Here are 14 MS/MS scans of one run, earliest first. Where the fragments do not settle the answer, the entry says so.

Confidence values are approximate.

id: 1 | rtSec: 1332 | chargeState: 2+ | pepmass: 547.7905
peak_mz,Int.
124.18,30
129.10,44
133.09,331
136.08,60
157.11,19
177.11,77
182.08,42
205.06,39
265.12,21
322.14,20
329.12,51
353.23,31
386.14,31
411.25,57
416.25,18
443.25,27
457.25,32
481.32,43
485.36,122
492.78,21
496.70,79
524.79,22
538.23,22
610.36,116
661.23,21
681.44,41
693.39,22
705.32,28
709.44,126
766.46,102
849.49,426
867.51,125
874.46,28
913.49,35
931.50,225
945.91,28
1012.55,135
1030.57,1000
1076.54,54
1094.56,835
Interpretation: RPVKEVGM[+15.9949]Y (probable)
Modified residues: oxidation on M8 | Bond coverage: 6 of 8
Fragment assignments: 182.08 [y1] | 329.12 [y2] | 386.14 [y3] | 353.23 [b3] | 481.32 [b4] | 610.36 [b5] | 709.44 [b6] | 766.46 [b7] | 913.49 [b8] | 457.25 [b8++] | 265.12 [y2-CH4SO] | 322.14 [y3-CH4SO] | 874.46 [y8-CH4SO] | 849.49 [b8-CH4SO] | 681.44 [a6] | 1094.56 [prec] | 136.08 [immonium Y]

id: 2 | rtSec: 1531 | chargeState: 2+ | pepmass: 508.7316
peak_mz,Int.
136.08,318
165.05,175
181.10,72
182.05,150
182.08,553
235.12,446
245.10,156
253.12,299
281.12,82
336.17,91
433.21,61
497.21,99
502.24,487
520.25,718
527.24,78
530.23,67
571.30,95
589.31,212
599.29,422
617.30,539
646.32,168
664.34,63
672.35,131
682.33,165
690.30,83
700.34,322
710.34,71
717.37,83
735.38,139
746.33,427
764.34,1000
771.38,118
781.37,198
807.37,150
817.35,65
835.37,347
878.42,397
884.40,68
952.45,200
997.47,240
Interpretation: HPTPSPM[+15.9949]AY (confident)
Modified residues: oxidation on M7 | Bond coverage: 5 of 8
Fragment assignments: 182.08 [y1] | 253.12 [y2] | 497.21 [y4] | 235.12 [b2] | 336.17 [b3] | 520.25 [b5] | 764.34 [b7] | 835.37 [b8] | 433.21 [y4-CH4SO] | 617.30 [y6-CH4SO] | 502.24 [b5-H2O] | 599.29 [b6-H2O] | 700.34 [b7-CH4SO] | 746.33 [b7-H2O] | 771.38 [b8-CH4SO] | 245.10 [PM[+15.9949] internal] | 136.08 [immonium Y]

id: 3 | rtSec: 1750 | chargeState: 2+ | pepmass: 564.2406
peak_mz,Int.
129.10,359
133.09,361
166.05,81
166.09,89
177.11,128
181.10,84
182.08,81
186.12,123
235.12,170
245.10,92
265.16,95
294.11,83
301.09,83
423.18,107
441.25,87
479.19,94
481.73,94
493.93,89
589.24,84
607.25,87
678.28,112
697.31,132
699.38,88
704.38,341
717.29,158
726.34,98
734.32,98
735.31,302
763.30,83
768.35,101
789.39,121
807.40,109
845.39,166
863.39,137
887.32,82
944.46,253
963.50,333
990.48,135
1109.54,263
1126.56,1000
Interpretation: M[+15.9949]PDAPDHESL (probable)
Modified residues: oxidation on M1 | Bond coverage: 3 of 9
Fragment assignments: 697.31 [y6] | 768.35 [y7] | 245.10 [b2] | 181.10 [b2-CH4SO]

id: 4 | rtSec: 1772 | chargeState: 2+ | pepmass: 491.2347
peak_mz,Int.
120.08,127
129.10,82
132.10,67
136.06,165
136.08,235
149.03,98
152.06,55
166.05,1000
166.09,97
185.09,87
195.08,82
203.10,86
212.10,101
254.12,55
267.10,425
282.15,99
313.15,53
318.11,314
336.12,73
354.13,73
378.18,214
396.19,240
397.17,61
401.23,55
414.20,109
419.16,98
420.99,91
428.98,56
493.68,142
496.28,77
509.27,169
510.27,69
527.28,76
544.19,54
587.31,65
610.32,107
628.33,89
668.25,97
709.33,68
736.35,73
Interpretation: NPTTITSTM[+15.9949] (confident)
Modified residues: oxidation on M9 | Bond coverage: 7 of 8
Fragment assignments: 166.05 [y1] | 267.10 [y2] | 354.13 [y3] | 212.10 [b2] | 313.15 [b3] | 414.20 [b4] | 527.28 [b5] | 628.33 [b6] | 203.10 [y2-CH4SO] | 336.12 [y3-H2O] | 195.08 [b2-NH3] | 396.19 [b4-H2O] | 397.17 [b4-NH3] | 509.27 [b5-H2O] | 610.32 [b6-H2O]

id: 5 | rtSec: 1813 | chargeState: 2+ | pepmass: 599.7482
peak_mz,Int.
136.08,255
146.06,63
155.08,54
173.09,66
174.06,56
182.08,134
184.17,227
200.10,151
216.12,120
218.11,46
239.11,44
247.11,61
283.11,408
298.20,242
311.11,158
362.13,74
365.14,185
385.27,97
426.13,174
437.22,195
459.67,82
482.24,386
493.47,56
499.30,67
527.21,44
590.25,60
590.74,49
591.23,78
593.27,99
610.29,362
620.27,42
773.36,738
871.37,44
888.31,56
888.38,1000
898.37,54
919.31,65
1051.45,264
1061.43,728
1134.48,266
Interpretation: M[+15.9949]YDYQGRSY (confident)
Modified residues: oxidation on M1 | Bond coverage: 6 of 8
Fragment assignments: 182.08 [y1] | 482.24 [y4] | 610.29 [y5] | 773.36 [y6] | 888.38 [y7] | 1051.45 [y8] | 311.11 [b2] | 426.13 [b3] | 593.27 [y5-NH3] | 247.11 [b2-CH4SO] | 362.13 [b3-CH4SO] | 283.11 [a2] | 590.74 [prec-H2O++] | 591.23 [prec-NH3++] | 136.08 [immonium Y]

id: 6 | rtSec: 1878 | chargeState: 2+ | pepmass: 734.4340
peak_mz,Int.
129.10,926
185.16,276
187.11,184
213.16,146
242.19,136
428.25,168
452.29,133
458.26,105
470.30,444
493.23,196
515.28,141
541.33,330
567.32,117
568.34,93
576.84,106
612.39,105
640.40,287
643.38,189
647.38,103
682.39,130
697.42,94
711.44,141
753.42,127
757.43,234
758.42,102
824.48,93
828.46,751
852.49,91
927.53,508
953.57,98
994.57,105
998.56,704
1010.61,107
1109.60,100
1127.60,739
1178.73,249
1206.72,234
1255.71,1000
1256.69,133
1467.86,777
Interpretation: VLKEAVANKGPVSVG (confident)
Modified residues: none | Bond coverage: 11 of 14
Fragment assignments: 458.26 [y5] | 515.28 [y6] | 643.38 [y7] | 757.43 [y8] | 828.46 [y9] | 927.53 [y10] | 998.56 [y11] | 1127.60 [y12] | 1255.71 [y13] | 213.16 [b2] | 470.30 [b4] | 541.33 [b5] | 640.40 [b6] | 711.44 [b7] | 953.57 [b9] | 1010.61 [b10] | 1206.72 [b12] | 647.38 [b13++] | 1109.60 [y12-H2O] | 452.29 [b4-H2O] | 185.16 [a2] | 1178.73 [a12] | 1467.86 [prec] | 187.11 [VS internal] | 242.19 [LK internal] | 428.25 [KEAV internal]

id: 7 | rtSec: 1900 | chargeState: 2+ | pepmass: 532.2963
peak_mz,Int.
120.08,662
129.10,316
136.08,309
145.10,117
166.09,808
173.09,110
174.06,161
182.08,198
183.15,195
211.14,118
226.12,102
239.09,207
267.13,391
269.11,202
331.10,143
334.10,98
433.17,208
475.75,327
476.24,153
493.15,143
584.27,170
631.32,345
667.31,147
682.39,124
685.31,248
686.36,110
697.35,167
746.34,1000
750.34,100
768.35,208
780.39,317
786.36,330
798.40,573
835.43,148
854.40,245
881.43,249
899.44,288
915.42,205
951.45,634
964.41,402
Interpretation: LPQQSLKSY (probable)
Modified residues: none | Bond coverage: 4 of 8
Fragment assignments: 182.08 [y1] | 269.11 [y2] | 475.75 [y8++] | 211.14 [b2] | 835.43 [y7-H2O] | 183.15 [a2] | 136.08 [immonium Y]
Probably co-isolated: LPKNEDTTF (2+), giving 166.09 [y1] | 267.13 [y2] | 697.35 [b6] | 798.40 [b7] | 899.44 [b8] | 951.45 [y8]

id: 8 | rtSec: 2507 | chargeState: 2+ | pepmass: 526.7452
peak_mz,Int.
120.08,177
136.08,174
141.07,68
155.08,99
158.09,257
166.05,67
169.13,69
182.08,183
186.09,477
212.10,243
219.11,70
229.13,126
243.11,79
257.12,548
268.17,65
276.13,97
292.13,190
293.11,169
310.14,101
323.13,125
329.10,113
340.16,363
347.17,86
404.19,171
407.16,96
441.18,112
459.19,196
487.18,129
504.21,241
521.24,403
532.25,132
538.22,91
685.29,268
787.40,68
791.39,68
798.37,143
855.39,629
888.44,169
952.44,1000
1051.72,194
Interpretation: NAAFQPNQY (confident)
Modified residues: none | Bond coverage: 6 of 8
Fragment assignments: 182.08 [y1] | 310.14 [y2] | 521.24 [y4] | 186.09 [b2] | 257.12 [b3] | 404.19 [b4] | 532.25 [b5] | 292.13 [y2-H2O] | 293.11 [y2-NH3] | 407.16 [y3-NH3] | 504.21 [y4-NH3] | 158.09 [a2] | 229.13 [a3] | 212.10 [PN internal] | 219.11 [AF internal] | 243.11 [NQ internal] | 276.13 [FQ internal] | 340.16 [QPN internal] | 347.17 [AFQ internal] | 136.08 [immonium Y]
Probably co-isolated: VPGLFKDEM[+15.9949] (2+), giving 166.05 [y1] | 538.22 [y4] | 685.29 [y5] | 798.37 [y6] | 855.39 [y7] | 952.44 [y8]

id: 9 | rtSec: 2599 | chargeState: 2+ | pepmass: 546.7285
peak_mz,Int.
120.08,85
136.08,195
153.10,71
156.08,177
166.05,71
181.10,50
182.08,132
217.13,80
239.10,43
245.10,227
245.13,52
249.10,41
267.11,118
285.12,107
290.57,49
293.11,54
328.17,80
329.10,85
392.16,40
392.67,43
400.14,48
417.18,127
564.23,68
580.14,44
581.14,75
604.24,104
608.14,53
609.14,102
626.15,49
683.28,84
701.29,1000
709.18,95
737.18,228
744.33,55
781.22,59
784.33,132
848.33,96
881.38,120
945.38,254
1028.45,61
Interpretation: FPM[+15.9949]PGFDEH (confident)
Modified residues: oxidation on M3 | Bond coverage: 7 of 8
Fragment assignments: 156.08 [y1] | 285.12 [y2] | 400.14 [y3] | 604.24 [y5] | 701.29 [y6] | 848.33 [y7] | 945.38 [y8] | 245.13 [b2] | 392.16 [b3] | 267.11 [y2-H2O] | 683.28 [y6-H2O] | 784.33 [y7-CH4SO] | 881.38 [y8-CH4SO] | 328.17 [b3-CH4SO] | 744.33 [b7-CH4SO] | 217.13 [a2] | 245.10 [PM[+15.9949] internal] | 417.18 [PGFD internal] | 120.08 [immonium F]

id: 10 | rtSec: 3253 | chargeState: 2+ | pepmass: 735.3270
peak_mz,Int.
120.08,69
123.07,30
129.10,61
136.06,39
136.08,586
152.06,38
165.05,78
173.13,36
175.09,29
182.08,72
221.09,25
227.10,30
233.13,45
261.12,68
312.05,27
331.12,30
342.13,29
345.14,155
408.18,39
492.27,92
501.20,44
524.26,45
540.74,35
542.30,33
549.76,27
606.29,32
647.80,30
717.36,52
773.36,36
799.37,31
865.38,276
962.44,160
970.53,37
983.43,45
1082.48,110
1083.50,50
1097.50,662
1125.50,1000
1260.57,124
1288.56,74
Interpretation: YGFRPDEPYYY (confident)
Modified residues: none | Bond coverage: 6 of 10
Fragment assignments: 182.08 [y1] | 345.14 [y2] | 221.09 [b2] | 524.26 [b4] | 865.38 [b7] | 962.44 [b8] | 1125.50 [b9] | 1288.56 [b10] | 1097.50 [a9] | 1260.57 [a10] | 227.10 [EP internal] | 233.13 [PY-CO internal] | 261.12 [PY internal] | 120.08 [immonium F] | 136.08 [immonium Y]

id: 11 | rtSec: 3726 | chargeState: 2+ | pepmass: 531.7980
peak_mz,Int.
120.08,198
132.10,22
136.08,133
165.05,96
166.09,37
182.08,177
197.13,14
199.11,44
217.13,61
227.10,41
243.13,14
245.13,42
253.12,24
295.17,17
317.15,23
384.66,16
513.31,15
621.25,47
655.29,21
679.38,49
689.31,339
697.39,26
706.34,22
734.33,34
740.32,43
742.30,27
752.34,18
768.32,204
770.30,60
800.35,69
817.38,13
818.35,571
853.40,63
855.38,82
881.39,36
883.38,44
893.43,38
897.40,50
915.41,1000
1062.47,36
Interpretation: TPVALGSALAY (likely) or PTGLKEAALY (unlikely)
Fragment assignments (top candidate): 182.08 [y1] | 253.12 [y2] | 199.11 [b2] | 697.39 [b8] | 679.38 [b8-H2O] | 136.08 [immonium Y]

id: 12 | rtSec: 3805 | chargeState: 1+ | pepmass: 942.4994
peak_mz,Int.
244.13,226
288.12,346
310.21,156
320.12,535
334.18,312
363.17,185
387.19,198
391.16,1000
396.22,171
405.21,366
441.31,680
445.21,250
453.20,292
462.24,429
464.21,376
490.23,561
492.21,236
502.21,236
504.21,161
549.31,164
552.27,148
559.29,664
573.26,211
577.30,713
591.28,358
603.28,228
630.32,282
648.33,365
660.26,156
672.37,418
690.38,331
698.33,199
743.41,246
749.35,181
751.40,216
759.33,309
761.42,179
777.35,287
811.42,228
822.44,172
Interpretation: TAAIGYLAY (confident)
Modified residues: none | Bond coverage: 4 of 8
Fragment assignments: 244.13 [b3] | 577.30 [b6] | 690.38 [b7] | 761.42 [b8] | 396.22 [b5-H2O] | 559.29 [b6-H2O] | 672.37 [b7-H2O] | 743.41 [b8-H2O] | 549.31 [a6] | 334.18 [IGY internal] | 405.21 [AIGY internal]
Probably co-isolated: GFDAVTGEF (1+), giving 320.12 [b3] | 391.16 [b4] | 453.20 [y4] | 490.23 [b5] | 552.27 [y5] | 591.28 [b6] | 777.35 [b8]

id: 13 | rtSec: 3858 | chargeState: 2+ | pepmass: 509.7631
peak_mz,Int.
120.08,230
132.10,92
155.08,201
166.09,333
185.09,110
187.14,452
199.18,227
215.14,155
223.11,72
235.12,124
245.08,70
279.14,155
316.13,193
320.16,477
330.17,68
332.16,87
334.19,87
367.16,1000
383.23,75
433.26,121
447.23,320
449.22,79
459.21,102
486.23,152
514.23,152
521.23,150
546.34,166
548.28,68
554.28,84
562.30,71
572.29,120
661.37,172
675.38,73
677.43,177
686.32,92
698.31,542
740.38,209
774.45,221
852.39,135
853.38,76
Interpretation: TLDELPAM[+15.9949]L (confident)
Modified residues: oxidation on M8 | Bond coverage: 6 of 8
Fragment assignments: 132.10 [y1] | 279.14 [y2] | 447.23 [y4] | 215.14 [b2] | 330.17 [b3] | 459.21 [b4] | 572.29 [b5] | 740.38 [b7] | 332.16 [y3-H2O] | 554.28 [b5-H2O] | 187.14 [a2] | 316.13 [PAM[+15.9949] internal]
Probably co-isolated: SPFPGPDPGF (2+), giving 166.09 [y1] | 185.09 [b2] | 223.11 [y2] | 320.16 [y3] | 486.23 [b5] | 686.32 [y7] | 698.31 [b7] | 852.39 [b9]

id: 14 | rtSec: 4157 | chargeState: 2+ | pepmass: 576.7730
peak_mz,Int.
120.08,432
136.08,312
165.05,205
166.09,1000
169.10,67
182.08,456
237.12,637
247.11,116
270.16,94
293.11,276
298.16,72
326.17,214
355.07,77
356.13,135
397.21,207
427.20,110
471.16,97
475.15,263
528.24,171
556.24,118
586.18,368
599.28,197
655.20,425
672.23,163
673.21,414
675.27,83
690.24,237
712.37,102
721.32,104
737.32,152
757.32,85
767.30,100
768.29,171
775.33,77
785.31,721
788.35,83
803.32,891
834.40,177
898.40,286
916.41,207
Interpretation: QPM[+15.9949]DDSLIAF (probable)
Modified residues: oxidation on M3 | Bond coverage: 4 of 9
Fragment assignments: 166.09 [y1] | 237.12 [y2] | 690.24 [b6] | 803.32 [b7] | 916.41 [b8] | 356.13 [b3-NH3] | 471.16 [b4-NH3] | 586.18 [b5-NH3] | 672.23 [b6-H2O] | 673.21 [b6-NH3] | 785.31 [b7-H2O] | 898.40 [b8-H2O] | 775.33 [a7] | 475.15 [PM[+15.9949]DD internal] | 675.27 [PM[+15.9949]DDSL internal]

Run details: This one is from Homo sapiens. Experimental condition: strain: C1R.B*35:01; material: B-lymphoblastoid cells; genotype: transfected with HLA-B*35:01; treatment: uninfected; extract: HLA class I peptides immunopurified with W6/32 antibody; fraction: pool 2. The peptides under study were measured in the absence of a protease digestion step. Instrument used: Q Exactive.